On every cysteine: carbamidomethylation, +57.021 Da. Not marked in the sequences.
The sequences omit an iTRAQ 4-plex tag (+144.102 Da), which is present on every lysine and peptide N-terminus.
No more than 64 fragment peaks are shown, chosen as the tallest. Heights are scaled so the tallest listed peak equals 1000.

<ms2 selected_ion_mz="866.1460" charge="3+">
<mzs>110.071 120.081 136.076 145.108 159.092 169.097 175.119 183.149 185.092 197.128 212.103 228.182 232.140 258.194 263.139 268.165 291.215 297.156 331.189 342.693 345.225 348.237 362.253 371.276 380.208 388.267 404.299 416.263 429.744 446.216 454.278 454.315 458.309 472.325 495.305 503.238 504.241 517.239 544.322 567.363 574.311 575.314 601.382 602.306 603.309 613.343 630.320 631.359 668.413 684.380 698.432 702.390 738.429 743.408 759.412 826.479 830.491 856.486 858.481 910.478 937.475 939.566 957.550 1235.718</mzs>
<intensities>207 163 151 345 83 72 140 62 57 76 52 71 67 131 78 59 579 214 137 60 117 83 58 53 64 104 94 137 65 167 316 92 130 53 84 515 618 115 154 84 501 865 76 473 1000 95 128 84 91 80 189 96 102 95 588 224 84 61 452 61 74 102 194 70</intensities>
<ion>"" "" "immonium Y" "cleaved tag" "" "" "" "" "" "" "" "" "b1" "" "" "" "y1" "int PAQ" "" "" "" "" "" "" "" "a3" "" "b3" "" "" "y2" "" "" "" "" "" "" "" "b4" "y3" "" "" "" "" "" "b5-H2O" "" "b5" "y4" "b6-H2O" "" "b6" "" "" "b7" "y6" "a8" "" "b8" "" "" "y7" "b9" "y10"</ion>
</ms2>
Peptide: SALQSAGVVVSMSPAQLGTTIYK
Confidence: very strong
Competing matches: -
Mods: only the fixed ones; Monoisotopic mass: 2595.4186 Da; Precursor error: -0.9 ppm; Share of listed intensity explained: 37%; Bonds covered: 15 of 22; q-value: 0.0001; From protein: Succinate--CoA ligase [ADP/GDP-forming] subunit alpha, mitochondrial (Suclg1, Q9WUM5); Protein positions: 316-338; Protein's organism: Mus musculus; Precursor neutral mass: 2595.416 Da; Order taken from the database: A2-L3, V10-S13, P14-Q16, G18-T19

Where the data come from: Source species: Mus musculus. The sample was digested using trypsin. Which instrument? Q Exactive.